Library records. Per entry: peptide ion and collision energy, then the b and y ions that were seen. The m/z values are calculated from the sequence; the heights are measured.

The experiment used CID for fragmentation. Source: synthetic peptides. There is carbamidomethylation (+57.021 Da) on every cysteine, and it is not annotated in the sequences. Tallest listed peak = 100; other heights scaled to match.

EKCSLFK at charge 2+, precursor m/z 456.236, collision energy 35
147.113  17% [y1]
253.107  2% [b4^2]
258.145  8% [b2]
294.181  25% [y2]
309.649  1% [b5^2]
383.184  14% [b6^2]
391.715  62% [y6^2]
407.265  24% [y3]
418.175  18% [b3]
494.297  35% [y4]
505.208  4% [b4]
618.292  9% [b5]
654.328  100% [y5]
765.360  26% [b6]
782.423  5% [y6]

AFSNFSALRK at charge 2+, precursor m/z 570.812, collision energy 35
219.113  22% [b2]
287.687  9% [y5^2]
303.214  11% [y2]
306.145  7% [b3]
361.221  5% [y6^2]
416.298  17% [y3]
418.243  17% [y7^2]
420.188  8% [b4]
461.759  100% [y8^2]
487.335  28% [y4]
497.759  14% [b9^2]
535.293  51% [y9^2]
574.367  10% [y5]
654.288  3% [b6]
721.436  60% [y6]
725.325  6% [b7]
835.478  29% [y7]
838.409  4% [b8]
922.510  70% [y8]
994.510  29% [b9]

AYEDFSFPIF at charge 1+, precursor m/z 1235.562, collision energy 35
364.150  1% [b3]
376.223  6% [y3]
479.177  6% [b4]
523.292  15% [y4]
610.324  4% [y5]
626.246  12% [b5]
713.278  10% [b6]
757.392  2% [y6]
860.346  100% [b7]
872.419  2% [y7]
957.399  4% [b8]
1001.461  2% [y8]
1070.483  40% [b9]
1164.525  1% [y9]

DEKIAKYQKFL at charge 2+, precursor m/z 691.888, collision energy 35
245.077  1% [b2]
279.150  8% [b5^2]
279.170  8% [y2]
343.198  1% [b6^2]
373.172  6% [b3]
407.265  8% [y3]
449.263  1% [y7^2]
486.256  33% [b4]
488.759  1% [b8^2]
505.805  2% [y8^2]
535.324  5% [y4]
552.806  30% [b9^2]
557.293  14% [b5]
569.853  38% [y9^2]
626.340  100% [b10^2]
634.374  64% [y10^2]
685.388  3% [b6]
698.387  4% [y5]
826.482  14% [y6]
848.451  7% [b7]
897.519  44% [y7]
976.510  14% [b8]
1010.603  23% [y8]
1104.605  15% [b9]
1138.698  1% [y9]
1251.673  1% [b10]

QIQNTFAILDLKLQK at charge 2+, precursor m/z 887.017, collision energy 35
242.150  1% [b2]
275.171  4% [y2]
370.208  6% [b3]
388.255  29% [y3]
429.276  2% [y7^2]
484.251  4% [b4]
516.350  20% [y4]
521.337  1% [y9^2]
585.299  6% [b5]
594.871  1% [y10^2]
629.434  83% [y5]
645.395  5% [y11^2]
693.393  4% [b12^2]
702.417  10% [y12^2]
732.367  7% [b6]
744.461  56% [y6]
749.935  9% [b13^2]
766.446  39% [y13^2]
803.405  6% [b7]
813.964  29% [b14^2]
857.545  100% [y7]
916.489  10% [b8]
970.630  50% [y8]
1029.573  7% [b9]
1041.667  70% [y9]
1144.600  17% [b10]
1188.735  56% [y10]
1257.684  8% [b11]
1289.783  20% [y11]
1385.779  5% [b12]
1403.826  23% [y12]
1498.863  7% [b13]
1531.884  15% [y13]
1626.921  4% [b14]
1644.968  1% [y14]

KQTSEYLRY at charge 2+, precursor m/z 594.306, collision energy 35
182.081  4% [y1]
223.124  2% [b4^2]
257.161  13% [b2]
307.668  1% [y4^2]
338.182  12% [y2]
358.208  4% [b3]
415.706  1% [y6^2]
425.719  2% [b7^2]
445.241  2% [b4]
451.266  12% [y3]
466.230  4% [y7^2]
503.769  69% [b8^2]
530.259  19% [y8^2]
574.283  10% [b5]
614.330  34% [y4]
737.346  10% [b6]
743.372  10% [y5]
830.404  30% [y6]
850.430  4% [b7]
931.452  100% [y7]
1006.532  5% [b8]
1059.510  88% [y8]

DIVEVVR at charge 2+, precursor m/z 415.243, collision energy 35
175.119  2% [y1]
229.118  36% [b2]
274.187  5% [y2]
301.187  10% [y5^2]
328.187  13% [b3]
357.729  1% [y6^2]
373.256  8% [y3]
457.229  4% [b4]
502.298  31% [y4]
556.298  3% [b5]
601.367  100% [y5]
655.366  2% [b6]